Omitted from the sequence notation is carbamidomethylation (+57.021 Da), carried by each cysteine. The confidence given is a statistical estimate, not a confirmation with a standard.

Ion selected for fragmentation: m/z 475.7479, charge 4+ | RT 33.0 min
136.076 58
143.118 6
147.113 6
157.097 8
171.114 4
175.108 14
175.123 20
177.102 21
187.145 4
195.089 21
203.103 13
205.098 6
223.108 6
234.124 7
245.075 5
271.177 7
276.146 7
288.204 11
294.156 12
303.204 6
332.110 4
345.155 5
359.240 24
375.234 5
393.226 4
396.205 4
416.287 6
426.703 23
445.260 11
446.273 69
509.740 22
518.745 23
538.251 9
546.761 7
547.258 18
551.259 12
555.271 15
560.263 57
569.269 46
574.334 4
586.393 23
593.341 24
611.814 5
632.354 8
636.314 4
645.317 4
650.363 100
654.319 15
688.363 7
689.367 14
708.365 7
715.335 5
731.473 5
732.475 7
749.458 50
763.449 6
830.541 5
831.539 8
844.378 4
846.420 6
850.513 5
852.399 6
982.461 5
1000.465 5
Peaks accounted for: 650.363 (y6), 446.273 (y4), 560.263 (b11-H2O++), 569.269 (b11++), 593.341 (y5), 359.240 (y3), 426.703 (b8++), 518.745 (b10++), 509.740 (b10-H2O++), 195.089 (b2), 177.102 (int. GF-CO), 654.319 (b13++), 294.156 (b3), 288.204 (y2), 157.097 (int. GV), 632.354 (y6-H2O), 276.146 (b3-H2O), 271.177 (y2-NH3), 852.399 (b8), 143.118 (int. IG-CO), 763.449 (y7), 205.098 (int. GF), 645.317 (b13-H2O++), 171.114 (int. IG)
Top candidate: HGVTGERDPSTIGFSAIR (high, 99%)
Modifications: none
Chemical formula: C81H130N26O27
Monoisotopic mass: 1898.9599 Da
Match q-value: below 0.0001
Source protein: 4-hydroxy-tetrahydrodipicolinate reductase (dapB, A0ABD6PX72)
Residues: 189-206
Neutral mass: 1898.962 Da
Order not shown by the fragments: H1-G2, T4-D8, P9-S10, I17-R18
Another precursor seems to contribute: TTYGIIGVK (2+, m/z 476.28): 147.113 (y1), 203.103 (b2), 303.204 (y3), 416.287 (y4), 586.393 (y6), 749.458 (y7)

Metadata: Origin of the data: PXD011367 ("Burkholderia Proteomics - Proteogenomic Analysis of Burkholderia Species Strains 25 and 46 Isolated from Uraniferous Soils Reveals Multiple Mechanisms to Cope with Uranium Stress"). Sample species: Burkholderia sp. H5.7(2011). Conditions of this sample: strain: SRS-46; genome: SAMN08567954; material: cells; treatment: untreated (no uranium); dose: 0 µM uranium; time: 1 day; medium: 4 M medium with 0.04% yeast extract. Digestion was done with trypsin. Run on Q Exactive.